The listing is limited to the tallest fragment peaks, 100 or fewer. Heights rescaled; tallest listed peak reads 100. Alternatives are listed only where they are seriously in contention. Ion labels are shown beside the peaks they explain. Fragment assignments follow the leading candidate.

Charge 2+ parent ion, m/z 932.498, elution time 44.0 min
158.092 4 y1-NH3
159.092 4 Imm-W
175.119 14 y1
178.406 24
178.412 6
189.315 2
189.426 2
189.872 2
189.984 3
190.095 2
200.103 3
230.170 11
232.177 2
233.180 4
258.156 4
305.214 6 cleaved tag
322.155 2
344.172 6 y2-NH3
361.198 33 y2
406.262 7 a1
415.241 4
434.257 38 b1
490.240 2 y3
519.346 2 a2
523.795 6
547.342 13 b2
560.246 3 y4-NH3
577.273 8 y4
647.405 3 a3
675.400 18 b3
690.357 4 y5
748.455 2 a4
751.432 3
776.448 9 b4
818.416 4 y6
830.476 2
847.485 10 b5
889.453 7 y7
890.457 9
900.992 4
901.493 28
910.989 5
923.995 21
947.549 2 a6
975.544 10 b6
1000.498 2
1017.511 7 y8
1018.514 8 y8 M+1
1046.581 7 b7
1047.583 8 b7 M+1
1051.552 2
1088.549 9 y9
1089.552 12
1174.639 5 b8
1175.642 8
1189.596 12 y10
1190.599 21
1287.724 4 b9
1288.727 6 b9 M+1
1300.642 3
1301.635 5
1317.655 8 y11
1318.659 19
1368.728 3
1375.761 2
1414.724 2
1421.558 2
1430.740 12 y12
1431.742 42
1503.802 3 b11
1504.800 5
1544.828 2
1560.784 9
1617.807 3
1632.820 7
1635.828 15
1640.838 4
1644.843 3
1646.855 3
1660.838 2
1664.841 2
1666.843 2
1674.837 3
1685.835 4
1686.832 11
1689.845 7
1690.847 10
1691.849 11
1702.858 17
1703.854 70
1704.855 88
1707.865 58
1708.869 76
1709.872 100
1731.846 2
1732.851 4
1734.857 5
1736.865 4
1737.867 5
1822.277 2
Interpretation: (+304.21)-ELQTAQAQLSEWR, probability 99%
Modified residues: a TMTpro tag on the N-terminus | Calculated mass: 1862.9811 Da | Matched intensity: 27% | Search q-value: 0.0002 | Protein: Myosin-14 (MYH14, Q7Z406) | Organism: Homo sapiens | Observed mass: 1862.981 Da | Order not shown by the fragments: none

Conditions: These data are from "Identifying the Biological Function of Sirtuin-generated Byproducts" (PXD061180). Material from Homo sapiens was analysed. Experimental condition: strain: HCT116; material: cell lysate; extract: soluble fraction after 48-58 °C heat gradient; multiplexed treatments: water control, O-acetyl-ADP-ribose, ADP-ribose, nicotinamide, NAD, AMP (1 mM each). Proteolytic enzyme: trypsin. Instrument: Orbitrap Fusion Lumos, HCD.